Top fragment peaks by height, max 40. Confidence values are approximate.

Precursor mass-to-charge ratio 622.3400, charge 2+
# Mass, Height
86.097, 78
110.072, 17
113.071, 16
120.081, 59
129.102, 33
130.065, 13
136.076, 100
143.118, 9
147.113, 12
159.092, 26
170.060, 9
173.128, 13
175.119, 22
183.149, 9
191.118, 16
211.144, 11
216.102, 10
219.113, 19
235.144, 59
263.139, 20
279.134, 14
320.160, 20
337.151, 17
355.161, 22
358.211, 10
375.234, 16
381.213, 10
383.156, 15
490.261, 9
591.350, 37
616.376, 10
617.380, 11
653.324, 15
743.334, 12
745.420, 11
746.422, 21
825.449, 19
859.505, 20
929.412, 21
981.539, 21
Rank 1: VYGVSFPLFSK
Certainty: 99%
Precursor mass error: +0.5 ppm | Matched intensity: 58% | Bonds covered: 6 of 10 | Protein: Glutathione peroxidase (gpx7, A0A8C4ERK9) | Protein positions: 105-115 | Taxon: Dicentrarchus labrax | Measured neutral mass: 1242.665 Da | Order taken from the database: V1-Y2, S5-F6, P7-L8, F9-S10
Matched peaks: 147.113 -> y1 +K, 381.213 -> y3 +FS, 591.350 -> y5 +PL, 825.449 -> y7 +SF, 981.539 -> y9 +GV, 263.139 -> b2 +VY, 320.160 -> b3 +G, 653.324 -> b6 +VSF, 129.102 -> y1-H2O, 235.144 -> a2, 183.149 -> int PL-CO, 211.144 -> int PL, 358.211 -> int FPL, 86.097 -> imm. L/I, 120.081 -> imm. F, 136.076 -> imm. Y

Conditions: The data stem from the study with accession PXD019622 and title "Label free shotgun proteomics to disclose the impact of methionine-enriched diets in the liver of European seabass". The sample comes from Dicentrarchus labrax. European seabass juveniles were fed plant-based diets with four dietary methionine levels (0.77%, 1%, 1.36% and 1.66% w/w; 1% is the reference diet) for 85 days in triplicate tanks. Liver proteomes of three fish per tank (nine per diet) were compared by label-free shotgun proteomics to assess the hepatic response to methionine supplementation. Sample details: material: liver; time: 85 days of feeding. The proteins underwent trypsin digestion. The measurements were made on Q Exactive.